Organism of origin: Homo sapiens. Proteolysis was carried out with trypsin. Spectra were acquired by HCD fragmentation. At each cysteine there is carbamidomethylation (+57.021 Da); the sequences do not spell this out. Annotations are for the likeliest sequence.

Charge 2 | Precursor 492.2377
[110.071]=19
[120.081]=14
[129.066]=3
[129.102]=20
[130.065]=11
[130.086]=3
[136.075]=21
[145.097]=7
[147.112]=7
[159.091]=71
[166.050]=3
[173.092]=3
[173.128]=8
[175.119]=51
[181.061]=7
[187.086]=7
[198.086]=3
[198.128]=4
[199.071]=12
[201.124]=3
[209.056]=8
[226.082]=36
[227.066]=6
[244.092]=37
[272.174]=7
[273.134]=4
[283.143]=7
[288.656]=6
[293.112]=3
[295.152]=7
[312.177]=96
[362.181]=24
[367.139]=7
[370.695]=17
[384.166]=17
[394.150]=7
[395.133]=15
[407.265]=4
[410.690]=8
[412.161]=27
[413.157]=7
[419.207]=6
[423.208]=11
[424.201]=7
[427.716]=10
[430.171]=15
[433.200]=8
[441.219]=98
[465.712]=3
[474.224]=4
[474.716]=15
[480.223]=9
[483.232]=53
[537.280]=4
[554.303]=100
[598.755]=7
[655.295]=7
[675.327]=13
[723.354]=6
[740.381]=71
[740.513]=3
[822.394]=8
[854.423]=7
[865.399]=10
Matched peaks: 175.119: y1+ +R; 312.177: y2+ +H; 441.219: y3+ +Q[+0.9840]; 554.303: y4+ +L; 740.381: y5+ +W; 370.695: y5++; 854.423: y6+ +N; 427.716: y6++; 244.092: b2+ +EN; 430.171: b3+ +W; 295.152: y2-NH3+; 423.208: y3-H2O+; 537.280: y4-NH3+; 723.354: y5-NH3+; 362.181: y5-NH3++; 419.207: y6-NH3++; 226.082: b2-H2O+; 227.066: b2-NH3+; 412.161: b3-H2O+; 483.232: precursor-H2O++; 110.071: imm. H; 159.091: imm. W
Leading candidate: ENWLQ[+0.9840]HR - firm
Molecular formula: C43H62N14O13
Calculated mass: 982.4621 Da
Protein match: Rap guanine nucleotide exchange factor 5 (RAPGEF5, Q92565)
Species: Homo sapiens
Neutral mass: 982.461 Da